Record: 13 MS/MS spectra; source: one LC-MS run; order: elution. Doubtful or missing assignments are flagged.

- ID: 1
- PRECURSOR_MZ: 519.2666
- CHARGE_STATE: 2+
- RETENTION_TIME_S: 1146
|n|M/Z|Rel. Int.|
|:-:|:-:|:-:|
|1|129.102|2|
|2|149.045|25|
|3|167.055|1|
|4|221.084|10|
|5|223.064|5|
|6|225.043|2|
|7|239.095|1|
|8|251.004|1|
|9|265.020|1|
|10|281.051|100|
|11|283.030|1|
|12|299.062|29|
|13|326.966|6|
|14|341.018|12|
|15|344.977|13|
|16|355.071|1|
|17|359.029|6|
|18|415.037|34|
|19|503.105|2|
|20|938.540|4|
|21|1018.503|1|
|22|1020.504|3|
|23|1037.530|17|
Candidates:
  KQEESKAAF	0.60
Identified fragments:
1037.530 → prec

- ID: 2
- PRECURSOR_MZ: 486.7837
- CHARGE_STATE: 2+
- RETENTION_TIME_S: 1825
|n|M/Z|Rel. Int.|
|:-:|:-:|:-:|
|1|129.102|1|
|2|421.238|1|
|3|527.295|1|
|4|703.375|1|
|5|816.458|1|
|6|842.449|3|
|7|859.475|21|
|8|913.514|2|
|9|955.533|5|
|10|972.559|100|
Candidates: no reliable match

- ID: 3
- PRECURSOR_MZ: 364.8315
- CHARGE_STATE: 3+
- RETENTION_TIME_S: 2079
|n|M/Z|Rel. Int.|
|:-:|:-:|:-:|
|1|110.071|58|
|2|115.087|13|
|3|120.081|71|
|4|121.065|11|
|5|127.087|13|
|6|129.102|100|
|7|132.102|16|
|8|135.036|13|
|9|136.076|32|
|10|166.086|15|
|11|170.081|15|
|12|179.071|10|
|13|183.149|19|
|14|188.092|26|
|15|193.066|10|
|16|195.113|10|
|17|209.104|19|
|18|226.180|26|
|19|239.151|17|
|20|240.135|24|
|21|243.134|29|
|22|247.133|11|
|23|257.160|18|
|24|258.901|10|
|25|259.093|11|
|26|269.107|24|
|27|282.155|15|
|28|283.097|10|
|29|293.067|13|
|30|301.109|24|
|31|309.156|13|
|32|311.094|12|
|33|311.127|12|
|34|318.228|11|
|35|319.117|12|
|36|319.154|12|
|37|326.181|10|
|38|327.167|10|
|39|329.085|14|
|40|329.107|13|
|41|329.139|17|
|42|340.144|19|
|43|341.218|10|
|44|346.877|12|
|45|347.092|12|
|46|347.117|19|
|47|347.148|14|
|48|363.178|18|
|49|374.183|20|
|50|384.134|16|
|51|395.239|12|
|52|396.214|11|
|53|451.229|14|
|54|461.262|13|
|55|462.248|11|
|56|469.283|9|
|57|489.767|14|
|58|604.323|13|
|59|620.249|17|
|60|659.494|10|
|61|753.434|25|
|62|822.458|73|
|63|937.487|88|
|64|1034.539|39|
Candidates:
  KQSEDMHAF	0.99
Mass error: +1.9 ppm | Share of listed intensity explained: 20% | Bond coverage: 4 of 8 | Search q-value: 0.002 | Protein's organism: Homo sapiens | Stretches of unproven order: K1-Q2, S3-E4, D5-M6, H7-A8
Identified fragments:
166.086 → y1 +F
374.183 → y3 +HA
620.249 → y5 +DM
257.160 → b2 +KQ
239.151 → b2-H2O
240.135 → b2-NH3
120.081 → b2-H2O^2+
326.181 → b3-H2O
327.167 → b3-NH3
110.071 → imm(H)

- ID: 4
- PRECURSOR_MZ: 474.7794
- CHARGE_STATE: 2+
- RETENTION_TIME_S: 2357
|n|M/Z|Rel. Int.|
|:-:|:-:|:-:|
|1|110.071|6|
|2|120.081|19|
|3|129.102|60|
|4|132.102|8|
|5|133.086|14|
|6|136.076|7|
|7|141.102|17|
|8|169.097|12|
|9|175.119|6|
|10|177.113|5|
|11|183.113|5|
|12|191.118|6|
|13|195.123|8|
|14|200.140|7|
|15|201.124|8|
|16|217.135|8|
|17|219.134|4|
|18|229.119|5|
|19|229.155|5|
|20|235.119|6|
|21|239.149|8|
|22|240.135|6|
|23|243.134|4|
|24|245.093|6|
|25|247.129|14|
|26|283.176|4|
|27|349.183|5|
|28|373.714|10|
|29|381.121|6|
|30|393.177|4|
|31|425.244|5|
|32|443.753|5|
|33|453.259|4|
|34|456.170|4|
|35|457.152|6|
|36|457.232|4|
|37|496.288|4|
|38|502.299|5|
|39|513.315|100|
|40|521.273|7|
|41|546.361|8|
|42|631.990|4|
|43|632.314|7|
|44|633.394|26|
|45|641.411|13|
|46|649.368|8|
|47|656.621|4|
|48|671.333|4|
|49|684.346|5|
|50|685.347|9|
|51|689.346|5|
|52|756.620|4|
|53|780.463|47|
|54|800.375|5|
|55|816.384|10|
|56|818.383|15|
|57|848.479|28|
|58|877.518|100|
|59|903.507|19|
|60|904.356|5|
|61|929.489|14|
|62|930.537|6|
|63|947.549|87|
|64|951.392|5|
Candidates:
  APFSSKAKL	0.98
Mass error: +0.2 ppm | Share of listed intensity explained: 27% | Bond coverage: 5 of 8 | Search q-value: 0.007 | Protein's organism: Homo sapiens | Stretches of unproven order: S5-K8
Identified fragments:
132.102 → y1 +L
546.361 → y5
633.394 → y6 +S
780.463 → y7 +F
877.518 → y8 +P
169.097 → b2 +AP
141.102 → a2
120.081 → imm(F)

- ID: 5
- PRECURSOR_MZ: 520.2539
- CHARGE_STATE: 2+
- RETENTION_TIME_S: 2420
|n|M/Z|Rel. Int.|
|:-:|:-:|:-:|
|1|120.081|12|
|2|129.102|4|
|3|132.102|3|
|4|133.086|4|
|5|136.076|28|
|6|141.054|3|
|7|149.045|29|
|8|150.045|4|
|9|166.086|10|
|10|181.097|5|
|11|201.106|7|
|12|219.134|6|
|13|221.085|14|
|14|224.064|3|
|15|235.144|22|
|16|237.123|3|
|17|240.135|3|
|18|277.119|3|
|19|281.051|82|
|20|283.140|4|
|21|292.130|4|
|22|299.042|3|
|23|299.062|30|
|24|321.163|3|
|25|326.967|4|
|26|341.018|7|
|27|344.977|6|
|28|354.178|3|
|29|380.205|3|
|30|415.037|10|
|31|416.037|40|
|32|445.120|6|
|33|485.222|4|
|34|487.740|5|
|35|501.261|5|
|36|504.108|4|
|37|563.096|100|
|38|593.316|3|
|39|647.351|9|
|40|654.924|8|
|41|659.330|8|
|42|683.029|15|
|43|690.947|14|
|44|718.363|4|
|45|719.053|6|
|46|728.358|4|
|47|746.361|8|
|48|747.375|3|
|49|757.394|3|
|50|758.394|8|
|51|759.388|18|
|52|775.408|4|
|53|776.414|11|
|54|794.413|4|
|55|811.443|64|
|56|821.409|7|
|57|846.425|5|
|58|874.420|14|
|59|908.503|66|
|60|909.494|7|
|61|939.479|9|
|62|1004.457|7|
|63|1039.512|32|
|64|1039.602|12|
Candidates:
  RVMNTGSQF	0.90
Mass error: +1.5 ppm | Share of listed intensity explained: 9% | Bond coverage: 4 of 8 | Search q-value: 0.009 | Protein's organism: Homo sapiens | Stretches of unproven order: R1-N4, T5-G6
Identified fragments:
166.086 → y1 +F
501.261 → b4
659.330 → b6 +TG
746.361 → b7 +S
874.420 → b8 +Q
277.119 → y2-NH3
321.163 → b6-H2O^2+
728.358 → b7-H2O
718.363 → a7
846.425 → a8
120.081 → imm(F)

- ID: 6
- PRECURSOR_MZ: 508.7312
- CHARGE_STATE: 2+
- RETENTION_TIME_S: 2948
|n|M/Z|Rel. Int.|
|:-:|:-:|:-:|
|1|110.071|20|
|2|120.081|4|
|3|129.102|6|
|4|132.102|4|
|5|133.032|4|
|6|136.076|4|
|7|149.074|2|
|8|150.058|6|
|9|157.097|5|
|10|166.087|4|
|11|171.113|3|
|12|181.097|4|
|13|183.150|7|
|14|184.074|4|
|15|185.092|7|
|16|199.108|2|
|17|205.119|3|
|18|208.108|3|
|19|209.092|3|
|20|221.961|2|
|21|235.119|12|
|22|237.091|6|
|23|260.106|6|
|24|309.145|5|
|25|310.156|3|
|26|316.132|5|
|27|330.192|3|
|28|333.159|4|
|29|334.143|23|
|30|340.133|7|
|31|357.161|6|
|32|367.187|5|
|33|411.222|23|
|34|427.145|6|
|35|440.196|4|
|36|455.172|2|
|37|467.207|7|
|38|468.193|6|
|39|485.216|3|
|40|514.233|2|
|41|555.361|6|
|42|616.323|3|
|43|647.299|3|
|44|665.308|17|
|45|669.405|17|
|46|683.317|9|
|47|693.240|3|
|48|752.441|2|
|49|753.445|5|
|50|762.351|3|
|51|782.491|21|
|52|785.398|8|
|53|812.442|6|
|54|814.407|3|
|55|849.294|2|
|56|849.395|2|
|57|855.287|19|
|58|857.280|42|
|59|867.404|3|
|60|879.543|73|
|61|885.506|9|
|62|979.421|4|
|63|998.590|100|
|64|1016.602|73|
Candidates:
  QPMQPTPSM	0.99
Mass error: +1.1 ppm | Share of listed intensity explained: 16% | Bond coverage: 5 of 8 | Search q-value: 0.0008 | Protein's organism: Homo sapiens | Stretches of unproven order: Q1-M3, P5-T6
Identified fragments:
150.058 → y1 +M
237.091 → y2 +S
334.143 → y3 +P
357.161 → b3 +QPM
485.216 → b4 +Q
683.317 → b6 +PT
867.404 → b8 +PS
316.132 → y3-H2O
514.233 → y5-H2O
208.108 → b2-H2O
209.092 → b2-NH3
340.133 → b3-NH3
467.207 → b4-H2O
468.193 → b4-NH3
665.308 → b6-H2O
849.395 → b8-H2O
Probable second peptide in the scan: HPINPRVAL/2 at m/z 508.80, with y1 132.102, b2 235.119, y5 555.361, y6 669.405, y7 782.491, y8 879.543, b8 885.506

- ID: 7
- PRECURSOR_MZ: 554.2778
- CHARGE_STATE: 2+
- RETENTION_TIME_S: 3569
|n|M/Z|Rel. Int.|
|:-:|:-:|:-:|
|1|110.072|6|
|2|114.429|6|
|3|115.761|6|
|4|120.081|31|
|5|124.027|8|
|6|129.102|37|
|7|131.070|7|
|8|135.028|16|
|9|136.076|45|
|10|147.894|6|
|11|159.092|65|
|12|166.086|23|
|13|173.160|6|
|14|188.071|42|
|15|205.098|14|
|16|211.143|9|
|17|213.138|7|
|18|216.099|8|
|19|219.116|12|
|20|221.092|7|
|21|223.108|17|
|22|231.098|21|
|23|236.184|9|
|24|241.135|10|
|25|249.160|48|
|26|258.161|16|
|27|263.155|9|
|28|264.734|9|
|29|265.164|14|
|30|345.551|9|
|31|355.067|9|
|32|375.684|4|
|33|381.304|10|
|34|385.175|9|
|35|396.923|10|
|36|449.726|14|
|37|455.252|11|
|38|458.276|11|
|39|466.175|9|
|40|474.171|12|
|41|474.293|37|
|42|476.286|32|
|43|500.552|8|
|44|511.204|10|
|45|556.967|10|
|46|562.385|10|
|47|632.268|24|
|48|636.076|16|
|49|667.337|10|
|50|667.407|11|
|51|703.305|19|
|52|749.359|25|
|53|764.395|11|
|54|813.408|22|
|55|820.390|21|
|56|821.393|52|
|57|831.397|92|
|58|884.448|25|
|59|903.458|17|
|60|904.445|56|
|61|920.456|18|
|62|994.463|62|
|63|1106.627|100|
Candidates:
  IYKAPSENW	0.99
Mass error: +1.3 ppm | Share of listed intensity explained: 33% | Bond coverage: 5 of 8 | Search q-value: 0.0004 | Protein's organism: Homo sapiens | Stretches of unproven order: P5-N8
Identified fragments:
205.098 → y1 +W
632.268 → y5
703.305 → y6 +A
831.397 → y7 +K
994.463 → y8 +Y
476.286 → b4
903.458 → b8
458.276 → b4-H2O
249.160 → a2
385.175 → int(APSE)
136.076 → imm(Y)
159.092 → imm(W)

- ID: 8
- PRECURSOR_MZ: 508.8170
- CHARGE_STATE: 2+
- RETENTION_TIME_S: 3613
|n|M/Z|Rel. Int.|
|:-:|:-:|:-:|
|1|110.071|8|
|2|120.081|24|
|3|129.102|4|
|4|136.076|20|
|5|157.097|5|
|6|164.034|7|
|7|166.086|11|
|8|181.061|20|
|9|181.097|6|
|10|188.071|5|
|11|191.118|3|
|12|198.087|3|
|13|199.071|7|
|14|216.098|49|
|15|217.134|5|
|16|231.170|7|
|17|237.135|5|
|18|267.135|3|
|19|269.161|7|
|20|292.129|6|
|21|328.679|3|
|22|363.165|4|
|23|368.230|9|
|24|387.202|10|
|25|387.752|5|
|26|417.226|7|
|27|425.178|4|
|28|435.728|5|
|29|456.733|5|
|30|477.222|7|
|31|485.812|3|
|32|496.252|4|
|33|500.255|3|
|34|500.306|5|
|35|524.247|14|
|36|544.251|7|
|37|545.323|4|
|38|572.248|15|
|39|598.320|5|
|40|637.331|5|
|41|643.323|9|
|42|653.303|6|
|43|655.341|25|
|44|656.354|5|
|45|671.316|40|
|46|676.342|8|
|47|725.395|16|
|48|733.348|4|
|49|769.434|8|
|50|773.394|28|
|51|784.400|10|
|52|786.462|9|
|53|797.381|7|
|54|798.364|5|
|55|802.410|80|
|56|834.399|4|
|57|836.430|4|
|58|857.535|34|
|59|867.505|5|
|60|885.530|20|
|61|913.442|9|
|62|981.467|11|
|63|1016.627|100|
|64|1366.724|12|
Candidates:
  RPYKLQVL	0.85
Mass error: +1.6 ppm | Share of listed intensity explained: 28% | Bond coverage: 4 of 7 | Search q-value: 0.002 | Protein's organism: Homo sapiens | Stretches of unproven order: R1-Y3, L5-Q6
Identified fragments:
231.170 → y2 +VL
417.226 → b3 +RPY
545.323 → b4 +K
786.462 → b6 +LQ
885.530 → b7 +V
237.135 → b2-NH3
769.434 → b6-NH3
857.535 → a7
500.306 → prec-NH3^2+
1016.627 → prec
136.076 → imm(Y)
Probable second peptide in the scan: SQFGTEHVL/2 at m/z 509.25, with b2 216.098, b3 363.165, y3 368.230, y5 598.320, y6 655.341, y7 802.410

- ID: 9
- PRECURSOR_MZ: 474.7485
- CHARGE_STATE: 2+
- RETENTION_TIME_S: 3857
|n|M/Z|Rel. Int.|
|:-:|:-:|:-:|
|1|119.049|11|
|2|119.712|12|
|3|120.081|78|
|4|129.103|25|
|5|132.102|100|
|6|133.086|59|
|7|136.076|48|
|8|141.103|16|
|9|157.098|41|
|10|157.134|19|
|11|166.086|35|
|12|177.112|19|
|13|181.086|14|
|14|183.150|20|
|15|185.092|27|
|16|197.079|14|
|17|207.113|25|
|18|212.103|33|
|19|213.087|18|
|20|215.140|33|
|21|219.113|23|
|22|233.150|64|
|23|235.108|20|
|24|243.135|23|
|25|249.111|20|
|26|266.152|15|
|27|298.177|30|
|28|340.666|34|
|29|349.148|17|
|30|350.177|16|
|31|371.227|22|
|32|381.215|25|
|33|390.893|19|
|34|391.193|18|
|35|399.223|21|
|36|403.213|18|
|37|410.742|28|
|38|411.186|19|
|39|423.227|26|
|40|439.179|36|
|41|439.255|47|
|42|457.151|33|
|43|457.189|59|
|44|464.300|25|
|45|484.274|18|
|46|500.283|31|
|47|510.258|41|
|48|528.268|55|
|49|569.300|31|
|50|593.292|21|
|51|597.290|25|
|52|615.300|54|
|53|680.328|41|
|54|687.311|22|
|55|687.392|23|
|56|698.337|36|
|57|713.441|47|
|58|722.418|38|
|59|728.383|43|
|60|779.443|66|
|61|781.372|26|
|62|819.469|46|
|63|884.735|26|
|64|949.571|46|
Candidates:
  SPLTESTTL	0.99
Mass error: +1.4 ppm | Share of listed intensity explained: 28% | Bond coverage: 7 of 8 | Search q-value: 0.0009 | Protein's organism: Homo sapiens | Stretches of unproven order: S1-P2
Identified fragments:
132.102 → y1 +L
233.150 → y2 +T
185.092 → b2 +SP
298.177 → b3 +L
399.223 → b4 +T
528.268 → b5 +E
615.300 → b6 +S
215.140 → y2-H2O
381.215 → b4-H2O
510.258 → b5-H2O
597.290 → b6-H2O
698.337 → b7-H2O
157.098 → a2
371.227 → a4

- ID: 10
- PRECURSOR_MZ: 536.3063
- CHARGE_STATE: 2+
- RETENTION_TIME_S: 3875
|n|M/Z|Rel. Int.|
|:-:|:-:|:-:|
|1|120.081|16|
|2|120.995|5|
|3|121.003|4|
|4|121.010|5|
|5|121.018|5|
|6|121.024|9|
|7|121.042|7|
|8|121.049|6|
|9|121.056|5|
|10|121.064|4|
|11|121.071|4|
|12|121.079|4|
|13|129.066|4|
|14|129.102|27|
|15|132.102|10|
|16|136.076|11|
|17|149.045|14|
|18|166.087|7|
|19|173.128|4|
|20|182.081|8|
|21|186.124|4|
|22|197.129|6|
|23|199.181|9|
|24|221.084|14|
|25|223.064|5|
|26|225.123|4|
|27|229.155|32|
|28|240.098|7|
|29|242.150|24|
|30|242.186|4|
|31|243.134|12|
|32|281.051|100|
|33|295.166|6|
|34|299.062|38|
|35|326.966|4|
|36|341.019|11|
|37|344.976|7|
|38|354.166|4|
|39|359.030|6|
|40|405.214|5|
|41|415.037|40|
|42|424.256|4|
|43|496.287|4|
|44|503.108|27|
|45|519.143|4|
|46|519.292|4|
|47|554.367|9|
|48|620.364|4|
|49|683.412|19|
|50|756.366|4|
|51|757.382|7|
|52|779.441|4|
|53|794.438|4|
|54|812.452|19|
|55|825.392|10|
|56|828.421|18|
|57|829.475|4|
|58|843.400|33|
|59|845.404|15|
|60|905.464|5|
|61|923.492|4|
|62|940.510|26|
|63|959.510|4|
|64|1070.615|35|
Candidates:
  KIAQLEEQL	0.90
Mass error: +0.8 ppm | Share of listed intensity explained: 18% | Bond coverage: 5 of 8 | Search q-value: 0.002 | Protein's organism: Homo sapiens | Stretches of unproven order: K1-I2, A3-L5
Identified fragments:
132.102 → y1 +L
242.186 → b2 +KI
554.367 → b5 +AQL
683.412 → b6 +E
812.452 → b7 +E
940.510 → b8 +Q
242.150 → y2-H2O
243.134 → y2-NH3
424.256 → b4-NH3
794.438 → b7-H2O
923.492 → b8-NH3

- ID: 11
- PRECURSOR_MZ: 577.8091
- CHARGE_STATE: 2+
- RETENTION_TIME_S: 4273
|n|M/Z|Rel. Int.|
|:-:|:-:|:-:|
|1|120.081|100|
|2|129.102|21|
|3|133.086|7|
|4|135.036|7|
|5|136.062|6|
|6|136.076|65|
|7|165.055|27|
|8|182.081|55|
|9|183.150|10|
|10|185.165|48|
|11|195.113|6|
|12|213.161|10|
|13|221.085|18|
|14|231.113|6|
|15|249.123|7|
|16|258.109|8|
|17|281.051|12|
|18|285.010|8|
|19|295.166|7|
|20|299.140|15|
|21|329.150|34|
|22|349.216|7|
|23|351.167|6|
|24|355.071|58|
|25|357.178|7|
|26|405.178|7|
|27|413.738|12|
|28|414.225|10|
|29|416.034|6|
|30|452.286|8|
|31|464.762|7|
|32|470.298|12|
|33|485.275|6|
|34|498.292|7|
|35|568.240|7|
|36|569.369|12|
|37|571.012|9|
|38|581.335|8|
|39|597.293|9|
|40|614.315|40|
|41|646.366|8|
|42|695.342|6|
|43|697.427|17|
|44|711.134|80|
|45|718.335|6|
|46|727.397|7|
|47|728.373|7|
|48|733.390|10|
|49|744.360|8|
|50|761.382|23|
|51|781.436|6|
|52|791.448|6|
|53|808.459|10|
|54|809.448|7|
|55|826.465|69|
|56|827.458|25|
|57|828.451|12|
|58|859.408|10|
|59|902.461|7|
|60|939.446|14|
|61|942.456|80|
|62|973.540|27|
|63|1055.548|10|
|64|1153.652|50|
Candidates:
  VIKEVQEFY	0.99
Mass error: +1.5 ppm | Share of listed intensity explained: 50% | Bond coverage: 7 of 8 | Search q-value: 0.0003 | Protein's organism: Homo sapiens | Stretches of unproven order: K3-E4
Identified fragments:
182.081 → y1 +Y
329.150 → y2 +F
942.456 → y7
1055.548 → y8 +I
213.161 → b2 +VI
470.298 → b4 +KE
569.369 → b5 +V
697.427 → b6 +Q
349.216 → b6^2+
826.465 → b7 +E
413.738 → b7^2+
973.540 → b8 +F
568.240 → y4-H2O
452.286 → b4-H2O
808.459 → b7-H2O
809.448 → b7-NH3
185.165 → a2
258.109 → int(QE)
357.178 → int(EVQ)
405.178 → int(QEF)
485.275 → int(KEVQ)
120.081 → imm(F)
136.076 → imm(Y)

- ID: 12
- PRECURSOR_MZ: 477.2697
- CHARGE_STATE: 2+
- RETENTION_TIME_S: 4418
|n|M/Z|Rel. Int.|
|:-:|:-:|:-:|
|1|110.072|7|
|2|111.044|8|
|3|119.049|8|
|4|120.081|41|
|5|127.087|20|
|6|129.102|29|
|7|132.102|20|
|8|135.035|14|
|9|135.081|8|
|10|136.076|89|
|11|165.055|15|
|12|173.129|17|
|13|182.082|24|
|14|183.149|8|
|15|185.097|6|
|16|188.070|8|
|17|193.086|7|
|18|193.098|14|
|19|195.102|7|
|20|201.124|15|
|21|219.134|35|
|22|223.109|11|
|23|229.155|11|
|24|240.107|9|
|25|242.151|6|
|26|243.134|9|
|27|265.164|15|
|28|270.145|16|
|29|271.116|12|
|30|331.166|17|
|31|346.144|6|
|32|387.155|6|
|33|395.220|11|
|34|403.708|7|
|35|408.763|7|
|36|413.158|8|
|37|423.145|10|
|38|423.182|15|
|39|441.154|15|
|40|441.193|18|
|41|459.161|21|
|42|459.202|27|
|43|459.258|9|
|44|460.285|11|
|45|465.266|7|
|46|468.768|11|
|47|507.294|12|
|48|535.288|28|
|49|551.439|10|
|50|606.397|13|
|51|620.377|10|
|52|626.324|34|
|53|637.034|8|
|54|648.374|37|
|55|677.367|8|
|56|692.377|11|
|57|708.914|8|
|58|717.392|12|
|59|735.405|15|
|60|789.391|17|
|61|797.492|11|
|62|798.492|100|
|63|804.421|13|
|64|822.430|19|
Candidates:
  KYSGVLSSI	0.98
Mass error: +2.0 ppm | Share of listed intensity explained: 29% | Bond coverage: 4 of 8 | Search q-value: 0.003 | Protein's organism: Homo sapiens | Stretches of unproven order: K1-V5
Identified fragments:
132.102 → y1 +I
219.134 → y2 +S
535.288 → b5
648.374 → b6 +L
735.405 → b7 +S
822.430 → b8 +S
201.124 → y2-H2O
717.392 → b7-H2O
804.421 → b8-H2O
507.294 → a5
620.377 → a6
136.076 → imm(Y)

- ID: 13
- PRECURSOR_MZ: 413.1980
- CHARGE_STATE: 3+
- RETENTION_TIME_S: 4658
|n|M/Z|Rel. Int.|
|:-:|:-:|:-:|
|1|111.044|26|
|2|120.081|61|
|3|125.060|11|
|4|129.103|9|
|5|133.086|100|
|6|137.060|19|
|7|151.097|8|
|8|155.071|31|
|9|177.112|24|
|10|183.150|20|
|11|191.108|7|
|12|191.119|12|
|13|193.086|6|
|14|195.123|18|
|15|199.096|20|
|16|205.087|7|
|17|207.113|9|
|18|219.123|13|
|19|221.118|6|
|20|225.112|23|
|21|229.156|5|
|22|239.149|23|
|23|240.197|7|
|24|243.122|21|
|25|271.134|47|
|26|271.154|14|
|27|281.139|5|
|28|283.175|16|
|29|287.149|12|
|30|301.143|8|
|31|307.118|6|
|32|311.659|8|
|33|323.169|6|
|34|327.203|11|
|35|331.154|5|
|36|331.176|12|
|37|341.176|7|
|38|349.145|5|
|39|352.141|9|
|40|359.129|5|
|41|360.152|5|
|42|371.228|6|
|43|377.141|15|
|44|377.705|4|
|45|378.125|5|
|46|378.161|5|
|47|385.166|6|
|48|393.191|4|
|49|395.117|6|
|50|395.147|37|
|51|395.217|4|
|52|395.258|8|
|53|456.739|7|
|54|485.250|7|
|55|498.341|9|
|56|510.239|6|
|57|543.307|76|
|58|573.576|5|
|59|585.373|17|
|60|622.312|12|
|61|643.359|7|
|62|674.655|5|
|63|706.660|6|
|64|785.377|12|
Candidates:
  AFYAYHYRF	0.90
Mass error: +0.4 ppm | Share of listed intensity explained: 13% | Bond coverage: 4 of 8 | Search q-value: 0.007 | Protein's organism: Homo sapiens | Stretches of unproven order: A1-F2, Y3-A4, Y7-F9
Identified fragments:
485.250 → y3 +YRF
622.312 → y4 +H
311.659 → y4^2+
785.377 → y5 +Y
393.191 → y5^2+
510.239 → y7^2+ +YA
191.119 → a2
120.081 → imm(F)

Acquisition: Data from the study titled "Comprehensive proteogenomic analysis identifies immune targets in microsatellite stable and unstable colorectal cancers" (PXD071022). Taxonomy: Homo sapiens. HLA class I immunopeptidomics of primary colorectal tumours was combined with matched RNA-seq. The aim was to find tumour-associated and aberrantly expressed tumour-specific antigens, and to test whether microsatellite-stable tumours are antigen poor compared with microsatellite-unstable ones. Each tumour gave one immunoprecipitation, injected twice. Sample conditions: material: primary tumor tissue (colon); clinical group: mucinous adenocarcinoma; extract: HLA class I peptides (W6/32 immunoprecipitation). No digest: the peptides were measured without adding a protease. Mass spectrometer used: Orbitrap Ascend.